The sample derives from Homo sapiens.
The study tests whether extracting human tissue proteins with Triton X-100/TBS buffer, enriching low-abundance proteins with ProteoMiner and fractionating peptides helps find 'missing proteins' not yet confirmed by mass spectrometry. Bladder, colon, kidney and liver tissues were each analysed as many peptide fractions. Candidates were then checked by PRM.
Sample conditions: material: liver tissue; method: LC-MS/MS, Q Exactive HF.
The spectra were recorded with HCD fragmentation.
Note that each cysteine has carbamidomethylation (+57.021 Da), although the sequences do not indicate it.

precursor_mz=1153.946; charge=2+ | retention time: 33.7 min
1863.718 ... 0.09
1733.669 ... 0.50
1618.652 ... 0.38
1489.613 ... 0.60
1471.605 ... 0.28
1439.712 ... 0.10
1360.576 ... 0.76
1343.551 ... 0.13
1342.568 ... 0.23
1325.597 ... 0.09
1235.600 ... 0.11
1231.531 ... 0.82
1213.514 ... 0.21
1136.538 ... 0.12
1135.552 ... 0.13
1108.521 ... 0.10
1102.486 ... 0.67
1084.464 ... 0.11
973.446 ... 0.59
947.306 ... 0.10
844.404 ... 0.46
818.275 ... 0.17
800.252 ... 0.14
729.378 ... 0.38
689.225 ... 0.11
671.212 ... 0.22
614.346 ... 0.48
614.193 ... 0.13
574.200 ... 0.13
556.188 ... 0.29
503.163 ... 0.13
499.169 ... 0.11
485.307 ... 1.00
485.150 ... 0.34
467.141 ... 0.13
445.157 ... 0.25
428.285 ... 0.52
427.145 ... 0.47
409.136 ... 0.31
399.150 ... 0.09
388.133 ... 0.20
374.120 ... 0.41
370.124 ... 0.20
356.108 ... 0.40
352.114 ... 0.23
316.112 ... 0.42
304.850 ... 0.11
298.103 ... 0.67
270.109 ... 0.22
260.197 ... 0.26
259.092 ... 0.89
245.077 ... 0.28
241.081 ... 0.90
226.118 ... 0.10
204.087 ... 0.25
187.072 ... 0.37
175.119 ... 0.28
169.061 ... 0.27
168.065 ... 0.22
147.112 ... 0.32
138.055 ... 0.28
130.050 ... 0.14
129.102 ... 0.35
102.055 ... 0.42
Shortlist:
1) EGEEEDEEEEEEDDEGPALK 99%
Backbone bonds with an ion: 17 of 19
From protein: Parathymosin (PTMS, P20962)
Neutral mass: 2305.877 Da
Stretches of unproven order: E1-G2, P17-A18
Interpreted peaks:
1863.718 ... 0.09 "?"
1733.669 ... 0.50 "y15"
1618.652 ... 0.38 "y14"
1489.613 ... 0.60 "y13"
1471.605 ... 0.28 "y13-H2O"
1439.712 ... 0.10 "?"
1360.576 ... 0.76 "y12"
1343.551 ... 0.13 "y12-NH3"
1342.568 ... 0.23 "y12-H2O"
1325.597 ... 0.09 "?"
1235.600 ... 0.11 "?"
1231.531 ... 0.82 "y11"
1213.514 ... 0.21 "y11-H2O"
1136.538 ... 0.12 "?"
1135.552 ... 0.13 "?"
1108.521 ... 0.10 "?"
1102.486 ... 0.67 "y10"
1084.464 ... 0.11 "y10-H2O"
973.446 ... 0.59 "y9"
947.306 ... 0.10 "b8"
844.404 ... 0.46 "y8"
818.275 ... 0.17 "b7"
800.252 ... 0.14 "b7-H2O"
729.378 ... 0.38 "y7"
689.225 ... 0.11 "b6"
671.212 ... 0.22 "b6-H2O"
614.346 ... 0.48 "y6"
614.193 ... 0.13 "?"
574.200 ... 0.13 "b5"
556.188 ... 0.29 "b5-H2O"
503.163 ... 0.13 "int EEED"
499.169 ... 0.11 "?"
485.307 ... 1.00 "y5"
485.150 ... 0.34 "?"
467.141 ... 0.13 "?"
445.157 ... 0.25 "b4"
428.285 ... 0.52 "y4"
427.145 ... 0.47 "b4-H2O"
409.136 ... 0.31 "?"
399.150 ... 0.09 "int DEGP"
388.133 ... 0.20 "int EEE"
374.120 ... 0.41 "int EED"
370.124 ... 0.20 "int EEE-H2O"
356.108 ... 0.40 "int EED-H2O"
352.114 ... 0.23 "?"
316.112 ... 0.42 "b3"
304.850 ... 0.11 "?"
298.103 ... 0.67 "b3-H2O"
270.109 ... 0.22 "?"
260.197 ... 0.26 "y2"
259.092 ... 0.89 "int EE"
245.077 ... 0.28 "int ED"
241.081 ... 0.90 "int EE-H2O"
226.118 ... 0.10 "int GPA"
204.087 ... 0.25 "?"
187.072 ... 0.37 "b2"
175.119 ... 0.28 "?"
169.061 ... 0.27 "b2-H2O"
168.065 ... 0.22 "?"
147.112 ... 0.32 "y1"
138.055 ... 0.28 "?"
130.050 ... 0.14 "?"
129.102 ... 0.35 "y1-H2O"
102.055 ... 0.42 "a1"